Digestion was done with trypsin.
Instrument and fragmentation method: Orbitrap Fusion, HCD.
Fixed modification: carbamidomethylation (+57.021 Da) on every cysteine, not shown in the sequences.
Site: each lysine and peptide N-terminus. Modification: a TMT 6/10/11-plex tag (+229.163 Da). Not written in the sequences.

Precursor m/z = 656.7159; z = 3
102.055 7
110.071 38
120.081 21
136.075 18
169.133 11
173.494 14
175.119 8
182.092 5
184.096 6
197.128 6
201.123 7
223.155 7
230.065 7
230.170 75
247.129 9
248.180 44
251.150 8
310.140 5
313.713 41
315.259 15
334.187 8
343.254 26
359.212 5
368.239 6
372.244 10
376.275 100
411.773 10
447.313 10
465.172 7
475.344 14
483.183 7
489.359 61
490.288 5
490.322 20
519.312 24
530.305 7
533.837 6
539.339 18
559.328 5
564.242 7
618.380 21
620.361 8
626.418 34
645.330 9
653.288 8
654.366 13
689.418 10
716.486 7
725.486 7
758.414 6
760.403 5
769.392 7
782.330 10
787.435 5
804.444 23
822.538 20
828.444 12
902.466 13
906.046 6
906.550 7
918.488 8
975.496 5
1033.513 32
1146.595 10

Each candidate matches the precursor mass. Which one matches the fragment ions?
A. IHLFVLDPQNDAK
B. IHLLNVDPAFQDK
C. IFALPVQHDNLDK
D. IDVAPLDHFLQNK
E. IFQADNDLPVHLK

Candidate E.

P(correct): 0.99
Interpreted peaks: 376.28 = y1 | 230.17 = tag ion | 489.36 = y2 | 313.71 = y3(2+) | 110.07 = imm. H | 626.42 = y3 | 1033.51 = b7 | 343.25 = b1 | 804.44 = b5 | 120.08 = imm. F | 618.38 = b3 | 490.32 = b2 | 822.54 = y5 | 315.26 = a1 | 169.13 = PV-28 internal | 411.77 = y5(2+) | 689.42 = b4 | 1146.60 = b8 | 918.49 = b6 | 251.15 = HL internal | 334.19 = PVH internal | 725.49 = y4 | 223.16 = HL-28 internal | 197.13 = PV internal